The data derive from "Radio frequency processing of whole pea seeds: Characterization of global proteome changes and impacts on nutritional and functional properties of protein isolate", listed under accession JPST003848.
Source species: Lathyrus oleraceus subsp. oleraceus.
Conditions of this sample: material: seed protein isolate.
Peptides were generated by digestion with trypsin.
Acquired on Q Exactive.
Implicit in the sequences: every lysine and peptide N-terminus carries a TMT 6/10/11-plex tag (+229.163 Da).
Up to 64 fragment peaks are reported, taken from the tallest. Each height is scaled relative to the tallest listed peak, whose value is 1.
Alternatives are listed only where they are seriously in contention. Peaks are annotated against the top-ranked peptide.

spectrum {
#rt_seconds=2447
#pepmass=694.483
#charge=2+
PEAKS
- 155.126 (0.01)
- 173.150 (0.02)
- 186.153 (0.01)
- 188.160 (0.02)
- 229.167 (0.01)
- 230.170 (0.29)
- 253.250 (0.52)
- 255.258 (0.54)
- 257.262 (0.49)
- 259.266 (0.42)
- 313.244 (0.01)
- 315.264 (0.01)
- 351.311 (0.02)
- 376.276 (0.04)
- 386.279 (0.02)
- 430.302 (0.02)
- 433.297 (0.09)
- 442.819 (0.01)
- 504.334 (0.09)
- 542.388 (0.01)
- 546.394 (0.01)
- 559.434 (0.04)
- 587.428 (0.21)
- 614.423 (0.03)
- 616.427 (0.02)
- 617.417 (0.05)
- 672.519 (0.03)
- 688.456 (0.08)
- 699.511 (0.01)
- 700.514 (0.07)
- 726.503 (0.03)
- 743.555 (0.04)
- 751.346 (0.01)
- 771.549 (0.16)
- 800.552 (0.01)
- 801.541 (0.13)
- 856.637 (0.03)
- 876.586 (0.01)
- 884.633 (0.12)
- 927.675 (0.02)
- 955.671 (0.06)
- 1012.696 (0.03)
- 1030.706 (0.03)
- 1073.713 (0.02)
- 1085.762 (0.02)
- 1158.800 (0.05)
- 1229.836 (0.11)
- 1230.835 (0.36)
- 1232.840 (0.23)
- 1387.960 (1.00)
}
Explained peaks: 376.28 y1, 433.30 y2, 504.33 y3, 617.42 y4, 688.46 y5, 801.54 y6, 587.43 b1, 700.51 b2, 771.55 b3, 884.63 b4, 442.82 b4++, 955.67 b5, 1012.70 b6, 559.43 a1, 672.52 a2, 743.56 a3, 856.64 a4, 927.68 a5, 1387.96 prec, 230.17 whole tag
Sequences that fit:
  KLALAGK - near certain
Modified residues: only the fixed ones
Molecular formula: C56[13C]12H121N12[15N]3O14
Share of listed intensity explained: 45%
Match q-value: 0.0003
From protein: p54 protein (p54, O49927)
Organism: Pisum sativum
Measured neutral mass: 1386.951 Da
Order taken from the database: none